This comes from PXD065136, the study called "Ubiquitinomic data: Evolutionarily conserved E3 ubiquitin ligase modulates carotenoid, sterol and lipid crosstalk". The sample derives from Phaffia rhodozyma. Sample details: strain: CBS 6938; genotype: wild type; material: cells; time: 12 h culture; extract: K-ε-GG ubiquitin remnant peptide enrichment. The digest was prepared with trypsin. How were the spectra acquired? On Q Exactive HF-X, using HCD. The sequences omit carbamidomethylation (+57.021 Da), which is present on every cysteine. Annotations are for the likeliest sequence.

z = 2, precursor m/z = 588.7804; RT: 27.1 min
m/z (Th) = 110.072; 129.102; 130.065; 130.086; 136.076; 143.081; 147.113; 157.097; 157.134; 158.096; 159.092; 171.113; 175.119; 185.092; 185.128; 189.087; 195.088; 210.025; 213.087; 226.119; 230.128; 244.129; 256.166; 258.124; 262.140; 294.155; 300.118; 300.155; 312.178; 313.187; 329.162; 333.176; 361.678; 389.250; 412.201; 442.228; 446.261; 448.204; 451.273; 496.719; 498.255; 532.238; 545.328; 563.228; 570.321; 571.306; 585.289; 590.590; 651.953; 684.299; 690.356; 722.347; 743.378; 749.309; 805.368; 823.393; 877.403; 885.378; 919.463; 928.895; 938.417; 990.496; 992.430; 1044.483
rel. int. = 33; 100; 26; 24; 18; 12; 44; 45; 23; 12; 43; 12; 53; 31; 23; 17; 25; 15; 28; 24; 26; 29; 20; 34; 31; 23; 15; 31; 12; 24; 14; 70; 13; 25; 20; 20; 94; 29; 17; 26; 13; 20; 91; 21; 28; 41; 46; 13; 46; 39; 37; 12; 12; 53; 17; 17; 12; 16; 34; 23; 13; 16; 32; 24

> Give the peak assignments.
y1-H2O at 129.102 | y1-NH3 at 130.086 | y1 at 147.113 | a2 at 157.134 | immonium W at 159.092 | b2 at 185.128 | y2-H2O at 244.129 | y2 at 262.140 | b3 at 300.155 | y4 at 448.204 | y8²⁺ at 496.719 | y9²⁺ at 532.238 | y5 at 563.228 | y6 at 749.309 | y7 at 877.403 | y8 at 992.430

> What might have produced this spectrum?
LADKWDGEDK
Probability: 99%
Looks chimeric with: SPDTPSCGGKPTCADTHSWHR (4+), giving y1 at 175.119 | b2 at 185.092 | b3 at 300.118 | y2 at 312.178 | y3 at 498.255 | y4 at 585.289 | y5 at 722.347 | y6 at 823.393 | y7 at 938.417